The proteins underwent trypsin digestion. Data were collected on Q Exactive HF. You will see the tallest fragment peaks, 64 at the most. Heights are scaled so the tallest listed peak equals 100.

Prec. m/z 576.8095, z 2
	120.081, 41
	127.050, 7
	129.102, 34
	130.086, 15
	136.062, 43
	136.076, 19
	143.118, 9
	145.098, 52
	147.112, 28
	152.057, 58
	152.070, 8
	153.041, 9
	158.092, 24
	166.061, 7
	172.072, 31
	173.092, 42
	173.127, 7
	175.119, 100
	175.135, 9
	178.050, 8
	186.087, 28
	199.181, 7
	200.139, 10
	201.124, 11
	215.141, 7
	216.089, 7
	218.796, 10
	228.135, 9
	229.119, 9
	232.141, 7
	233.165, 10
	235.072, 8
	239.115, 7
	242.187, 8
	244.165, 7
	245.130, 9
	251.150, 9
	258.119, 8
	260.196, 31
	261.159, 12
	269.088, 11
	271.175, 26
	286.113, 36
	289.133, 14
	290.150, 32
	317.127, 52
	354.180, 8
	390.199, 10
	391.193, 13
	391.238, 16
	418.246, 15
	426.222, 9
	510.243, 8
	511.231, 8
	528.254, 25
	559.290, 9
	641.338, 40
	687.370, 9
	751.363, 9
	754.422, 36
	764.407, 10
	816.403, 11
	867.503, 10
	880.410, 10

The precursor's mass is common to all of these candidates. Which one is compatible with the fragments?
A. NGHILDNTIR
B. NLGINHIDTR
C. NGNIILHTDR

C, sequence NGNIILHTDR. Series b and y, matched ions: 2 for A, 4 for B and 9 for C.

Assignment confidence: 99%
Ion assignments: 175.119 = y1, 290.150 = y2, 391.193 = y3, 528.254 = y4, 641.338 = y5, 754.422 = y6, 867.503 = y7, 172.072 = b2, 286.113 = b3, 158.092 = y1-NH3, 510.243 = y4-H2O, 511.231 = y4-NH3, 269.088 = b3-NH3, 258.119 = a3